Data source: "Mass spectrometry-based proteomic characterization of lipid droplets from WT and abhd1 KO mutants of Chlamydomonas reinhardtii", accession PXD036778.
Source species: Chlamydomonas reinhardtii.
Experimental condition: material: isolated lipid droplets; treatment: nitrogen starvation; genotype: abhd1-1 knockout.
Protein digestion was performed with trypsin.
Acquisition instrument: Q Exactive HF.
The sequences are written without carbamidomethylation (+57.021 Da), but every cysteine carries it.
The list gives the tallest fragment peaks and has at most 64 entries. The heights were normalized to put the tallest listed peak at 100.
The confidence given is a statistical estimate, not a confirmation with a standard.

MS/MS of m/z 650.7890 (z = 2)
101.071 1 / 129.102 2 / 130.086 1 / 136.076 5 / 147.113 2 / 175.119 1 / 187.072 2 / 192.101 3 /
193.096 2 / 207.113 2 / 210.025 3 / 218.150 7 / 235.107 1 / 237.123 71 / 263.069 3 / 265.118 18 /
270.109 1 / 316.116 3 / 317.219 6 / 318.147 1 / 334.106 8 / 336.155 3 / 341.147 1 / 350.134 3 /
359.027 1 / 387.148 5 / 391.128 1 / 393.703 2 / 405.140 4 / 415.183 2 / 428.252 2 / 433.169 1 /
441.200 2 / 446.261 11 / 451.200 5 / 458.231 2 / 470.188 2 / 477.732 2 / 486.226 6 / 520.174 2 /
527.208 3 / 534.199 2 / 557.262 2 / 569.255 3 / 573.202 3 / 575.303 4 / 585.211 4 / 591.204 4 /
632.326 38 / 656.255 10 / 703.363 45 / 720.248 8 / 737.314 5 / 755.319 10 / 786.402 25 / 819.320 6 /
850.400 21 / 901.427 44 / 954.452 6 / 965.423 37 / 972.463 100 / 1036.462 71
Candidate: TYADM[Oxidation]AGEEVAK (prob. 99%)
Modifications: oxidation on M5
Molecular formula: C54H85N13O22S
Mass error: -1.4 ppm
Explained intensity: 83%
Cleavages seen: 10 of 11
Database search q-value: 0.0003
Protein: CR057 protein (CHLRE_03g172300v5, Q84X74)
Ions assigned: 972.46 y10-CH4SO, 1036.46 y10, 237.12 a2, 703.36 y7, 901.43 y9-CH4SO, 632.33 y6, 965.42 y9, 786.40 y8-CH4SO, 850.40 y8, 265.12 b2, 446.26 y4, 334.11 int(ADM[Oxidation]), 218.15 y2, 317.22 y3, 136.08 imm(Y), 575.30 y5, 316.12 int(GEE), 263.07 int(DM[Oxidation]), 350.13 int(YAD), 336.16 b3, 147.11 y1, 428.25 y4-H2O, 415.18 int(GEEV), 129.10 y1-H2O, 207.11 int(YA-CO), 187.07 int(AD), 433.17 b4-H2O, 235.11 int(YA), 318.15 b3-H2O, 130.09 y1-NH3, 391.13 int(DM[Oxidation]AG)